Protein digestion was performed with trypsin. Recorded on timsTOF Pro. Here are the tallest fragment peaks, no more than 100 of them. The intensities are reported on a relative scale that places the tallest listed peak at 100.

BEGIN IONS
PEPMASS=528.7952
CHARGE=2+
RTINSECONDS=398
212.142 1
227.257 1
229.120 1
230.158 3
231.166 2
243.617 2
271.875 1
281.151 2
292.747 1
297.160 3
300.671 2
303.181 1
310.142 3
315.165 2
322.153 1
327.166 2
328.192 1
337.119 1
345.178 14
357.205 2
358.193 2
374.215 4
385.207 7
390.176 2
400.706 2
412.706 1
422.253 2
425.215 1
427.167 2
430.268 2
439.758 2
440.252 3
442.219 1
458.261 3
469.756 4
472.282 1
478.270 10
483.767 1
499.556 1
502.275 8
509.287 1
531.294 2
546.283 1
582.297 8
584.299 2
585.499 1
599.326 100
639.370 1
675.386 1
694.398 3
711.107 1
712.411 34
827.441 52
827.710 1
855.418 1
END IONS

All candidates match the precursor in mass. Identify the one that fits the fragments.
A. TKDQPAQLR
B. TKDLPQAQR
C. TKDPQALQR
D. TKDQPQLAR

Candidate B: TKDLPQAQR. Series b and y, matched ions: 4 for A, 9 for B, 5 for C and 4 for D.

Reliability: near certain
Ion assignments:
y5 599.326
y7 827.441
y6 712.411
b3 345.178
y8++ 478.270
y5-NH3 582.297
y4 502.275
y3 374.215
y8-NH3++ 469.756
b4 458.261
b4-H2O 440.252
a4 430.268
b3-H2O 327.166
b2-H2O 212.142
DL internal 229.120
PQAQ internal 425.215
y2 303.181